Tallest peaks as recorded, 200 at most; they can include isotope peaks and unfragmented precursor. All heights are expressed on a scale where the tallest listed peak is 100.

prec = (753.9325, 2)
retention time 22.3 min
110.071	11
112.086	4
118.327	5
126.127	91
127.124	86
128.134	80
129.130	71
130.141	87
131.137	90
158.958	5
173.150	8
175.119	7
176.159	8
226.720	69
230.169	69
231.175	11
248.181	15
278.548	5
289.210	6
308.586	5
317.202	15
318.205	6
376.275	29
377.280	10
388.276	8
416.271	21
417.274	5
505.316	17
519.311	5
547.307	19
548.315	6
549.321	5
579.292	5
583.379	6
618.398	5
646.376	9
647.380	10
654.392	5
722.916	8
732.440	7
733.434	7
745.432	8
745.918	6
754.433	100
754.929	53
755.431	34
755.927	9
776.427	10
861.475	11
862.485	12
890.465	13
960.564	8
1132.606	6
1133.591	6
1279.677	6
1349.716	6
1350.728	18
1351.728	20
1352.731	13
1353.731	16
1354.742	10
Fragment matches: y1 +K(+229.16) 376.28 | y2 +E 505.32 | y3 +I 618.40 | y4 +N 732.44 | y5 +E 861.48 | y6 +V 960.56 | b1 +(+229.16)-S 317.20 | b2 +V 416.27 | b3 +M 547.31 | b4 +V 646.38 | a1 289.21 | a2 388.28 | a3 519.31 | prec-NH3 2+ 745.43 | intact tag 230.17 | reporter ion 126.13 | reporter ion 127.12 | reporter ion 128.13 | reporter ion 129.13 | reporter ion 130.14 | reporter ion 131.14 | intact tag isotope 231.18 | b1 isotope 318.21 | y1 isotope 377.28 | b2 isotope 417.27 | b3 isotope 548.32 | b3 2nd isotope 549.32 | y4 isotope 733.43 | y5 isotope 862.49
Peptide call: (+229.16)-SVMVENIEK(+229.16) - 99%
Modified residues: a TMT 6/10/11-plex tag on the N-terminus and a TMT 6/10/11-plex tag on K9
Elemental formula: C60[13C]8H117N13[15N]2O20S
Calculated monoisotopic mass: 1505.8529 Da
Precursor error: -1.6 ppm
Share of listed intensity explained: 62%
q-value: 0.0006

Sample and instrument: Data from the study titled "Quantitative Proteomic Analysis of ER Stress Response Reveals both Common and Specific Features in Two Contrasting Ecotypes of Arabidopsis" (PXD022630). Biological source: Arabidopsis thaliana. The peptides come from proteins digested with trypsin. Data were collected with HCD fragmentation on Q Exactive.